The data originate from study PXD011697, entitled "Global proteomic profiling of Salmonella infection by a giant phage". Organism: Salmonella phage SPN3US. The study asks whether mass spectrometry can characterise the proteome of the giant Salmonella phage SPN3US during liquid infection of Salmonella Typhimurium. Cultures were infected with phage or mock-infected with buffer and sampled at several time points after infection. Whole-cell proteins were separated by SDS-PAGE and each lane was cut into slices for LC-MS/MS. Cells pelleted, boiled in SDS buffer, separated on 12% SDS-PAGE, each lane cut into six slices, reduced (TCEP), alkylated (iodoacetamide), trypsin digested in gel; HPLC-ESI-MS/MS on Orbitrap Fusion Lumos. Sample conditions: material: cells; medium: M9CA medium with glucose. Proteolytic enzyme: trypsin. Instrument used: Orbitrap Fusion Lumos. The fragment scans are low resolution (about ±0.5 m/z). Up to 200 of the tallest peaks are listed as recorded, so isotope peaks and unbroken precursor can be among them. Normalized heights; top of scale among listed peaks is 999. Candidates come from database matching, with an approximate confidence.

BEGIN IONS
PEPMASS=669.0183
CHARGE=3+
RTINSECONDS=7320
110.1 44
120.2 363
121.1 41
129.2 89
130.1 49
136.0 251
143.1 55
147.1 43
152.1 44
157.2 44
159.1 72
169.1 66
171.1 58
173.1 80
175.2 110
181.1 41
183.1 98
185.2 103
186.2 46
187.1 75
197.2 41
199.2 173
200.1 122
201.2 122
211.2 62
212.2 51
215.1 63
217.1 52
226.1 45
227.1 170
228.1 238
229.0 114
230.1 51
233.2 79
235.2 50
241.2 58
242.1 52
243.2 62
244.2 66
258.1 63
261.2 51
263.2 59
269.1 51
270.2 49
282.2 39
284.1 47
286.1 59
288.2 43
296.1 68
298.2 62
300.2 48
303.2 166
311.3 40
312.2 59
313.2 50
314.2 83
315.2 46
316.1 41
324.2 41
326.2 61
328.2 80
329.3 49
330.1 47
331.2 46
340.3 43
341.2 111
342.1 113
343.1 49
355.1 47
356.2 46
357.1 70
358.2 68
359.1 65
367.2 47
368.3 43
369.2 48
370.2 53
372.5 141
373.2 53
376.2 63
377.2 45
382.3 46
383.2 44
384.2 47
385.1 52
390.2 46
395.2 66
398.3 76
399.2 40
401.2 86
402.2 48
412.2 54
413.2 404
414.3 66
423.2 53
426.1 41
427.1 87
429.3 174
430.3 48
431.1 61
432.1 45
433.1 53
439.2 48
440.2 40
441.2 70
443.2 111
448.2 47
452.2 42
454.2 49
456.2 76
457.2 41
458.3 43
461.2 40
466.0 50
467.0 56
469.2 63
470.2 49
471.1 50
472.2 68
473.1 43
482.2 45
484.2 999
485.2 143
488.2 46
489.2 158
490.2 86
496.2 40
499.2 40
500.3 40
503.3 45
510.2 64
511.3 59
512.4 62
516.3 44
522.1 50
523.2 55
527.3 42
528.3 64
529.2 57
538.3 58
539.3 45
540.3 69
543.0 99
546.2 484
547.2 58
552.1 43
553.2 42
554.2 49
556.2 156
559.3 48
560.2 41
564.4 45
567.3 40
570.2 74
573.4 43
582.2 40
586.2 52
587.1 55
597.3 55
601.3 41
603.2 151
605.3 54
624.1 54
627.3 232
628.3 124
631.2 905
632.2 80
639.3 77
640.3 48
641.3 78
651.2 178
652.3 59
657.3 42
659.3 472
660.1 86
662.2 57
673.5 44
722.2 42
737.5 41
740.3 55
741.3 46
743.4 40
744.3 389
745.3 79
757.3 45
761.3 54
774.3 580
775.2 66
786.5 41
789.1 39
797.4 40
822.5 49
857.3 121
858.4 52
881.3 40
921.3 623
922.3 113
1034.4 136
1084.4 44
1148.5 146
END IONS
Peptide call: (+26)-VTDAAFIINLFDLGGEQR
Confidence: moderate, 80%
Alternative assignments: nothing close
Ions assigned: 175.2 is y1+ | 303.2 is y2+ | 489.2 is y4+ | 546.2 is y5+ | 659.3 is y6+ | 774.3 is y7+ | 921.3 is y8+ | 1034.4 is y9+ | 1148.5 is y10+ | 227.1 is b2+ | 342.1 is b3+ | 413.2 is b4+ | 484.2 is b5+ | 744.3 is b7+ | 857.3 is b8+ | 429.3 is b8++ | 543.0 is b10++ | 603.2 is a6+ | 631.2 is b6+ or y11++ | 120.2 is Imm-F | 414.3 is b4+ isotope | 485.2 is b5+ isotope | 547.2 is y5+ isotope | 660.1 is y6+ isotope | 745.3 is b7+ isotope | 775.2 is y7+ isotope | 858.4 is b8+ isotope | 922.3 is y8+ isotope